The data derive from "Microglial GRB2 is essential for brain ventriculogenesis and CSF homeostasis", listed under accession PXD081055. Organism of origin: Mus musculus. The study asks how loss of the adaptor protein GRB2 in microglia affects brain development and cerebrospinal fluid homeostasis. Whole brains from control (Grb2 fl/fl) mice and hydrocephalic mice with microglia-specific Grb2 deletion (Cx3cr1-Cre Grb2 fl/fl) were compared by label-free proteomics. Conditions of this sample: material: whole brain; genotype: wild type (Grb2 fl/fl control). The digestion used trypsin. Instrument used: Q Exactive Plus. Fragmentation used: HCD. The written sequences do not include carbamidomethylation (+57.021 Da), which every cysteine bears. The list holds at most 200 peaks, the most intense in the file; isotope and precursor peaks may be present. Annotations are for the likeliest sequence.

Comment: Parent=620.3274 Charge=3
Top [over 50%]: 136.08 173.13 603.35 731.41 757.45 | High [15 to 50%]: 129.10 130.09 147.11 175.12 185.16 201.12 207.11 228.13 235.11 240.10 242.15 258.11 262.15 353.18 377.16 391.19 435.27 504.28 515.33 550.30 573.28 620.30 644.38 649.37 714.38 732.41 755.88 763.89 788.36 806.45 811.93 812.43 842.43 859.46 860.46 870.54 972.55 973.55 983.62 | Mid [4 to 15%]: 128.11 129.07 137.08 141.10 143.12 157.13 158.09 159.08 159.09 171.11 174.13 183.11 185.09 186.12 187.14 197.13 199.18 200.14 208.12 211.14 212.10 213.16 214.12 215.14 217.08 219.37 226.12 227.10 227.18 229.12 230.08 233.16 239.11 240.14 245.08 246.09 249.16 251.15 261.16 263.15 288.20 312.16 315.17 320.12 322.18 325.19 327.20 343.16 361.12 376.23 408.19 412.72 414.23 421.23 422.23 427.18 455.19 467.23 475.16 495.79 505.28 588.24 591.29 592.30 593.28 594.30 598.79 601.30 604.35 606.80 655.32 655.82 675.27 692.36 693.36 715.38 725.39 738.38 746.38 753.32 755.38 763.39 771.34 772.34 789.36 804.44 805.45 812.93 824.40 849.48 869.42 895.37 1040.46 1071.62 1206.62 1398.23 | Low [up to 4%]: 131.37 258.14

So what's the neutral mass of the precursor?
1857.960 Da, calculated as (m/z − 1.00728) × 3.

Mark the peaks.
y1-NH3 158.09; a2 173.13; a2 isotope 174.13; y1 175.12; b2-H2O 183.11; b2 201.12; y2 262.15; y2 isotope 263.15; b3 315.17; int(NLV) 327.20; int(DNL) 343.16; int(NMD) 361.12; y3 391.19; y7-H2O^2+ 421.23; int(NMDN) 475.16; y4 504.28; y4 isotope 505.28; y5 603.35; y5 isotope 604.35; b6 675.27; y6-NH3 714.38; y6-NH3 isotope 715.38; y6 731.41; y6 isotope 732.41; b7-NH3 771.34; b7 788.36; b7 isotope 789.36; y7-NH3 842.43; y7 859.46; y7 isotope 860.46; b8-H2O 869.42; y8 972.55; y8 isotope 973.55; y9 1071.62

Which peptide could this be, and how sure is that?
TVNMDNLVLQQVLESR
Match probability: 99%
Looks chimeric with: EQLILEGLLGR [z=2] - b2 258.11; y5 515.33; y6 644.38; y7 757.45; y8 870.54; y9 983.62